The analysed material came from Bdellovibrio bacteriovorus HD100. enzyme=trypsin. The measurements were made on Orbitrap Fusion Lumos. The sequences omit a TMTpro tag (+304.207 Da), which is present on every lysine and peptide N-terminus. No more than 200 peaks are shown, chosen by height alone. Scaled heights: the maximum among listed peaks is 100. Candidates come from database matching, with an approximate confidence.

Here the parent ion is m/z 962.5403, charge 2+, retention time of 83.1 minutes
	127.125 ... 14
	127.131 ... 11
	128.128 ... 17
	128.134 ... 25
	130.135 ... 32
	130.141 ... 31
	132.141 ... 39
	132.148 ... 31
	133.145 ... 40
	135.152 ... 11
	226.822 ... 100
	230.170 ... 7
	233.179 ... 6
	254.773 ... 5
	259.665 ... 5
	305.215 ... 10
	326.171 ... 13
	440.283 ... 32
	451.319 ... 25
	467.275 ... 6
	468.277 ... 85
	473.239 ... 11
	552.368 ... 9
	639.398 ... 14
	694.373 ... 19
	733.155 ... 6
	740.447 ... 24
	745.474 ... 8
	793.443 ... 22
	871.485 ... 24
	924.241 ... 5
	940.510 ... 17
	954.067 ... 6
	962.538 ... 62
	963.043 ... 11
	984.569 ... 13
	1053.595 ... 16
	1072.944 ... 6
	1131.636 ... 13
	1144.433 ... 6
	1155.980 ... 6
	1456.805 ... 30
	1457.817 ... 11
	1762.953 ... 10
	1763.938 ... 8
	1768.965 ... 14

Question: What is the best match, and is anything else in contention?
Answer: YPEVFIMTSTK
ID confidence: very high, 99%
Alternatives: nothing close

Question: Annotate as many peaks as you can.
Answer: 468.28: b1 | 962.54: precursor^2 | 133.15: reporter ion | 132.14: reporter ion | 130.14: reporter ion | 440.28: a1 | 130.14: reporter ion | 132.15: reporter ion | 1456.81: y10 | 451.32: y1 | 128.13: reporter ion | 871.49: y5 | 740.45: y4 | 793.44: b4 | 694.37: b3 | 128.13: reporter ion | 940.51: b5 | 1053.60: b6 | 127.13: reporter ion | 639.40: y3 | 326.17: PEV internal | 1131.64: y7 | 984.57: y6 | 127.13: reporter ion | 473.24: PEVF internal | 963.04: precursor^2 iso1 | 135.15: reporter ion | 1457.82: y10 iso1 | 305.22: cleaved tag | 552.37: y2

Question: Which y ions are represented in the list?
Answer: y1, y2, y3, y4, y5, y6, y7 and y10.

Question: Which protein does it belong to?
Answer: Prolyl oligopeptidase family protein (Bd3466, Q6MHS4), residues 633 to 643.

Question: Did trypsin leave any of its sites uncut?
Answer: No missed cleavages.